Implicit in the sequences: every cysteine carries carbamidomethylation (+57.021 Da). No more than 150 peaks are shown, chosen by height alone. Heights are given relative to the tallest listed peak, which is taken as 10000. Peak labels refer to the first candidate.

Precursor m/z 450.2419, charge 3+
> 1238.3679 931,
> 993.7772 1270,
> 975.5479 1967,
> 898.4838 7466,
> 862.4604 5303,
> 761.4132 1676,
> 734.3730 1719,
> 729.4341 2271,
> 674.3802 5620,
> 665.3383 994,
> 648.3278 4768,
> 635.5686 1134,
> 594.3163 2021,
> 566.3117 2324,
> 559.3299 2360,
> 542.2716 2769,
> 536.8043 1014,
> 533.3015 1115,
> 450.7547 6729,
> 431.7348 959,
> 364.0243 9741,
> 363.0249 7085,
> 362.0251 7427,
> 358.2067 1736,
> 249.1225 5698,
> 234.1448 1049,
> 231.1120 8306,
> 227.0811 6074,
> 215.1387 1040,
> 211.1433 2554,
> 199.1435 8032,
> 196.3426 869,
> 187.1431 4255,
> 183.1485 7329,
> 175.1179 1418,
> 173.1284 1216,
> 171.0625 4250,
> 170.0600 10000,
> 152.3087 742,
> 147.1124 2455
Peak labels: 147.11 = y1; 533.30 = y4; 648.33 = y5; 761.41 = y6; 862.46 = y7; 431.73 = y7^2; 975.55 = y8; 536.80 = y9^2; 358.21 = y9^3; 249.12 = a2
Best match: EFPLTIDETRK
Reliability: 0.99
Modified residues: none; Molecular formula: C60H97N15O20; Monoisotopic mass: 1347.7034 Da; Mass error: +0.3 ppm; Intensity explained: 18%; Cleavages seen: 7 of 10; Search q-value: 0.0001; Protein: Dynein heavy chain 1, axonemal (CELE_Y77E11A.7, U4PEX3); Residues: 208-218; Organism: Caenorhabditis elegans; Measured neutral mass: 1347.704 Da

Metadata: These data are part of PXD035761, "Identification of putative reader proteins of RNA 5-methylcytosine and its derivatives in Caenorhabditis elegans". The material is from Caenorhabditis elegans. Sample details: material: whole worm lysate, RNA bait pulldown; time: gravid adult; medium: NGM plates with E. coli HB101. The proteins underwent trypsin digestion. The instrument in this experiment was Q Exactive. The software merged each recognised isotope cluster into one peak at charge 1.